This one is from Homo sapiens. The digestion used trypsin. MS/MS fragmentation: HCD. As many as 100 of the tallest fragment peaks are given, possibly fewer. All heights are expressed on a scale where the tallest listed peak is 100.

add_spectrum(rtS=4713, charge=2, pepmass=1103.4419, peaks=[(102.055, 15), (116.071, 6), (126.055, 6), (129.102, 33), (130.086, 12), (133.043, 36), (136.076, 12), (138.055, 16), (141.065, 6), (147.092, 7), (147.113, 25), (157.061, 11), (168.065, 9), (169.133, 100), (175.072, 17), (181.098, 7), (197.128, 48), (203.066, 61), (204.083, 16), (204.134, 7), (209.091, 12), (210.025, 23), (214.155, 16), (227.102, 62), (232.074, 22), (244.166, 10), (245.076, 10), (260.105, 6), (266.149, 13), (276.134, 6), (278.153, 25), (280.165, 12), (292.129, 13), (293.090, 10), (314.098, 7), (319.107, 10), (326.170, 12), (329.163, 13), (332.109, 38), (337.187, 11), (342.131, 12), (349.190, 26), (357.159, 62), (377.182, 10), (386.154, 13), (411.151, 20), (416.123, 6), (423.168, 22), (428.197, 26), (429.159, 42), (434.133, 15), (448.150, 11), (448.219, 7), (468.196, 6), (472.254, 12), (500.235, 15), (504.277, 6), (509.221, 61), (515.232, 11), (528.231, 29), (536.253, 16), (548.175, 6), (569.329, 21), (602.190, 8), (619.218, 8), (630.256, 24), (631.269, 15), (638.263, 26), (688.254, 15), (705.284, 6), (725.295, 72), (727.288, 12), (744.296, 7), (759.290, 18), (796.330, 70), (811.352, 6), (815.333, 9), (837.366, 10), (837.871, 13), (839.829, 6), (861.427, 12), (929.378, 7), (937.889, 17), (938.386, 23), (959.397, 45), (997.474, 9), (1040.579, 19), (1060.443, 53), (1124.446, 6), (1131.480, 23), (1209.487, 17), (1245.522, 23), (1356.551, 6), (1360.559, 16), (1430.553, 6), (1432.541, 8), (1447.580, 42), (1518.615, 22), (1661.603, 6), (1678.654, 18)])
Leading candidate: SDEPVC(+57.02)ASDNATYASEC(+57.02)AMK - 0.99
Chemical formula: C87H136N24O37S3
Calculated monoisotopic mass: 2204.8660 Da
Mass error: +1.5 ppm
Explained intensity: 73%
Cleavages seen: 18 of 19
Protein match: Follistatin (FST, P19883)
Residues: 279-298
Protein's organism: Homo sapiens
Observed mass: 2204.869 Da
Stretches of unproven order: S1-D2
Marked peaks: 147.113 is y1, 278.153 is y2, 349.190 is y3, 509.221 is y4, 638.263 is y5, 725.295 is y6, 796.330 is y7, 959.397 is y8, 1060.443 is y9, 1131.480 is y10, 1245.522 is y11, 1360.559 is y12, 1447.580 is y13, 1518.615 is y14, 1678.654 is y15, 839.829 is y15^2, 937.889 is y17^2, 203.066 is b2, 332.109 is b3, 429.159 is b4, 528.231 is b5, 688.254 is b6, 759.290 is b7, 129.102 is y1-H2O, 130.086 is y1-NH3, 1430.553 is y13-NH3, 929.378 is y17-NH3^2, 314.098 is b3-H2O, 411.151 is b4-H2O, 175.072 is a2, 500.235 is a5, 169.133 is PV-CO internal, 197.128 is PV internal, 209.091 is EP-H2O internal, 227.102 is EP internal, 232.074 is C(+57.02)A internal, 245.076 is DE internal, 260.105 is VC(+57.02) internal, 319.107 is C(+57.02)AS internal, 326.170 is EPV internal, 342.131 is DEP internal, 357.159 is PVC(+57.02) internal, 428.197 is PVC(+57.02)A internal, 434.133 is C(+57.02)ASD internal, 448.150 is ASEC(+57.02) internal, 515.232 is PVC(+57.02)AS internal, 630.256 is PVC(+57.02)ASD internal, 102.055 is E immonium, 133.043 is C(cam) immonium, 136.076 is Y immonium, 938.386 is y17^2 iso1